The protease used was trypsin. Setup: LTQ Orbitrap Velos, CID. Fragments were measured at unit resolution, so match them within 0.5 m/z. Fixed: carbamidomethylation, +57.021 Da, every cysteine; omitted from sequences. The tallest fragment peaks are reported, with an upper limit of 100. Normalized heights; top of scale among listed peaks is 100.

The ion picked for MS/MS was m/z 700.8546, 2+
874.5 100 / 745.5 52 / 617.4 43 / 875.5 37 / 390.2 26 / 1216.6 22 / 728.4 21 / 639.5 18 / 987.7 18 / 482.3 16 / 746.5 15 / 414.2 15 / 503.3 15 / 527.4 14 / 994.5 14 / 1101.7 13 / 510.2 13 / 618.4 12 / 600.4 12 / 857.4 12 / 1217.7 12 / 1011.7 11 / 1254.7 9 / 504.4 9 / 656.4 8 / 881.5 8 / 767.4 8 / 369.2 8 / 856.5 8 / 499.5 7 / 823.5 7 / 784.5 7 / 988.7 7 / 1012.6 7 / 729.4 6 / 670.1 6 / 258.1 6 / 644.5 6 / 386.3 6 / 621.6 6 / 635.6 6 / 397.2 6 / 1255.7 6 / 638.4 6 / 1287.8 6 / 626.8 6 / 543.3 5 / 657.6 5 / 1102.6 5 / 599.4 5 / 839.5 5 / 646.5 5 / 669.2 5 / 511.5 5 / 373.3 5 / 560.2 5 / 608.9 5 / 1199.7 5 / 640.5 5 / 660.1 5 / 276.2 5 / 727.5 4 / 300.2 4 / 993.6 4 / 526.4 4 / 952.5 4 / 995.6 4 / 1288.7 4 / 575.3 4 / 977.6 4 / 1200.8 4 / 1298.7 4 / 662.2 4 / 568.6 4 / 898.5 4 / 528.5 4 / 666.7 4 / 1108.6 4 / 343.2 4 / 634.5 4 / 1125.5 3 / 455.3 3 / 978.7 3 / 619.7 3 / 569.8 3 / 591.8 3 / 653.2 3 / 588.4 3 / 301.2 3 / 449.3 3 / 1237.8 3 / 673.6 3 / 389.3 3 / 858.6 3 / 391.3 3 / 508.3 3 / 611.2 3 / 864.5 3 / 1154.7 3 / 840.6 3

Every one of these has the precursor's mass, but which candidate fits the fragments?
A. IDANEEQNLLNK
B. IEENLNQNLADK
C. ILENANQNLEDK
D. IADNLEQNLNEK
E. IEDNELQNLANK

D
Compare the matched b and y ions: 10 for A, 5 for B, 8 for C, 22 for D and 3 for E.

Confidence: 99%
Fragment assignments:
276.2: y2
300.2: b3
386.3: a4
390.2: y3
391.3: y3 13C
397.2: b4-NH3
414.2: b4
503.3: y4
510.2: b5-NH3
527.4: b5
528.5: b5 13C
599.4: y5-H2O
600.4: y5-NH3
617.4: y5
618.4: y5 13C
638.4: b6-H2O
656.4: b6
728.4: y6-NH3
729.4: y6-NH3 13C
745.5: y6
746.5: y6 13C
767.4: b7-NH3
784.5: b7
856.5: y7-H2O
857.4: y7-NH3
858.6: y7-NH3 13C
874.5: y7
875.5: y7 13C
881.5: b8-NH3
898.5: b8
987.7: y8
988.7: y8 13C
993.6: b9-H2O
994.5: b9-NH3
995.6: b9-NH3 13C
1011.7: b9
1012.6: b9 13C
1101.7: y9
1102.6: y9 13C
1108.6: b10-NH3
1125.5: b10
1199.7: y10-NH3
1200.8: y10-NH3 13C
1216.6: y10
1217.7: y10 13C
1254.7: b11
1255.7: b11 13C